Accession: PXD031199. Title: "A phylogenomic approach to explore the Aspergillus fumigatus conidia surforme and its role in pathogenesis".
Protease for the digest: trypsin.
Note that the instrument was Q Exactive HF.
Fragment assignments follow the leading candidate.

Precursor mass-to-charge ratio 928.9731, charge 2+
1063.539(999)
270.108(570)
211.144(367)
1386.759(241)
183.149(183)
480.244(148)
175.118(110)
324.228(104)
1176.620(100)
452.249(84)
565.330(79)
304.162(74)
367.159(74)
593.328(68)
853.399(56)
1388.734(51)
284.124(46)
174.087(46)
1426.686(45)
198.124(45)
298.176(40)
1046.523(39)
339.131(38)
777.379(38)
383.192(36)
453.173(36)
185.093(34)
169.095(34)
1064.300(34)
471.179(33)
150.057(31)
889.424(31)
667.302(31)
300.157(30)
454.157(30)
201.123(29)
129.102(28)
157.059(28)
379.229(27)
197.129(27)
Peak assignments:
| m/z | ion |
|---|---|
| 175.118 | y1 |
| 304.162 | y2 |
| 667.302 | y5 |
| 853.399 | y7 |
| 1063.539 | y9 |
| 1176.620 | y10 |
| 1386.759 | y12 |
| 471.179 | b5 |
| 339.131 | b4-NH3 |
| 453.173 | b5-H2O |
| 454.157 | b5-NH3 |
| 777.379 | b8-NH3 |
| 174.087 | a2 |
| 183.149 | internal PL-CO |
| 185.093 | internal SP |
| 201.123 | internal IS |
| 211.144 | internal PL |
| 270.108 | internal PGD |
| 298.176 | internal PIS |
| 324.228 | internal PLI |
| 367.159 | internal PGDP |
| 383.192 | internal GDPL |
| 480.244 | internal PGDPL |
| 593.328 | internal PGDPLI |
What it could be:
1. NSPGDPLIPISVSFEER [0.90]
Chemical formula: C82H129N21O28 | Order not shown by the fragments: N1-D5, P6-L7, P9-I10, S11-V12, S13-E15